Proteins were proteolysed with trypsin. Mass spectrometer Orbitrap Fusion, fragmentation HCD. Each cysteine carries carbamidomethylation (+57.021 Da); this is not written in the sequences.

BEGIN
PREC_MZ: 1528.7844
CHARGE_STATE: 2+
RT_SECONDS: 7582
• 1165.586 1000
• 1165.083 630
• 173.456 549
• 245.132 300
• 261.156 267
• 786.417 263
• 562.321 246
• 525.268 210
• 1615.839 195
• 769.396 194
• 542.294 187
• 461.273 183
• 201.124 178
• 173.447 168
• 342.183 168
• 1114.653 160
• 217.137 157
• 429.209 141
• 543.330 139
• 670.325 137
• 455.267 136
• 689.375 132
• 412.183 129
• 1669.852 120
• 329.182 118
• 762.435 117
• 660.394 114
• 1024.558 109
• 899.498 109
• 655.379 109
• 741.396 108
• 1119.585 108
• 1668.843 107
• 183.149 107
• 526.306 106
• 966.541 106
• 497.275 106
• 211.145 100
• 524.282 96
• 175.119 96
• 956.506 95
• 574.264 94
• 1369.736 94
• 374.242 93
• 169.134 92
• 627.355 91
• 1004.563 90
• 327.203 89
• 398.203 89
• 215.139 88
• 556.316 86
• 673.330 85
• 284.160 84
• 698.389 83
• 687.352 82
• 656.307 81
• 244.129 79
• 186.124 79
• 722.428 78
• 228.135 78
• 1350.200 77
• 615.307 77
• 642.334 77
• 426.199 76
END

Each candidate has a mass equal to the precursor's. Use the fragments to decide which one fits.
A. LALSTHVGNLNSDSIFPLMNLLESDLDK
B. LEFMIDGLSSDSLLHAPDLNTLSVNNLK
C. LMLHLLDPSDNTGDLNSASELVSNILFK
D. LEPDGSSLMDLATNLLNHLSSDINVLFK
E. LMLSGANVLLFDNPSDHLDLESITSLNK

Which one? E, LMLSGANVLLFDNPSDHLDLESITSLNK.

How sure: almost certain, 99%
What each peak is: {"261.156": "y2", "374.242": "y3", "461.273": "y4", "562.321": "y5", "762.435": "y7", "1004.563": "y9", "1119.585": "y10", "1369.736": "y12", "1668.843": "y15", "1350.200": "y25^2", "245.132": "b2", "687.352": "b7", "786.417": "b8", "899.498": "b9", "244.129": "y2-NH3", "670.325": "b7-NH3", "769.396": "b8-NH3", "217.137": "a2", "327.203": "int NVL", "329.182": "int LSGA", "1669.852": "y15 isotope"}